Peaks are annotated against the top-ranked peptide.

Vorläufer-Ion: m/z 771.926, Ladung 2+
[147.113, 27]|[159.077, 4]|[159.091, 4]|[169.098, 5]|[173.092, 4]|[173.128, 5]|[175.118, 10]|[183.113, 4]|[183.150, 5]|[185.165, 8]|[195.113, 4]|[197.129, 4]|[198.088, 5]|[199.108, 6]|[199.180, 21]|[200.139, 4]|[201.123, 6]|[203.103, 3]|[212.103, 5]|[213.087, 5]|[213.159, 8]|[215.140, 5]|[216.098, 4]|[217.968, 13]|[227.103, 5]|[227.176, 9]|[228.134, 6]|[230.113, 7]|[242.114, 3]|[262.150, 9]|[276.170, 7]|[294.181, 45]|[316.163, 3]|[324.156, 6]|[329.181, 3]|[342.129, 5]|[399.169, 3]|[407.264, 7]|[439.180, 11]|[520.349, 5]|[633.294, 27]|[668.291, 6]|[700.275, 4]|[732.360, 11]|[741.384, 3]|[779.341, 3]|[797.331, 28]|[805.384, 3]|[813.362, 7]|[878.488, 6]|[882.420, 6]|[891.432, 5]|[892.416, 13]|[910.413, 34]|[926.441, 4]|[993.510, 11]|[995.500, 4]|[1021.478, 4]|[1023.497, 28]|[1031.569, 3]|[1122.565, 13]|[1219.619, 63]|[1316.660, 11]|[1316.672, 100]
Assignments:
y1	147.113
y2	294.181
y3	407.264
y4	520.349
y9	1122.565
y10	1219.619
y11	1316.672
b2	227.176
b9	1023.497
y2-H2O	276.170
a2	199.180
a9	995.500
internal PP	195.113
internal PE-CO	199.108
internal TQ-H2O	212.103
internal PE	227.103
internal TQ	230.113
internal PPE	324.156
internal PED	342.129
internal PPED	439.180
internal PPEDTQ	668.291
internal PEDTQE	700.275
First choice: LLPPEDTQELIFK
Estimated confidence: near certain, 99%
Competing matches: none
Theoretical neutral mass: 1541.8341 Da; Matched intensity: 55%; Bond coverage: 7 of 12

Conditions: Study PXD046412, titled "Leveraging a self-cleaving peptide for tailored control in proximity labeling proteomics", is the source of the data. Origin (species): Homo sapiens. Recorded for this sample: material: cells; extract: streptavidin pull-down of biotinylated proteins. Enzyme: trypsin. Spectrometer: Q Exactive HF. Fragment m/z values are singly charged equivalents where a charge could be assigned, and as recorded otherwise.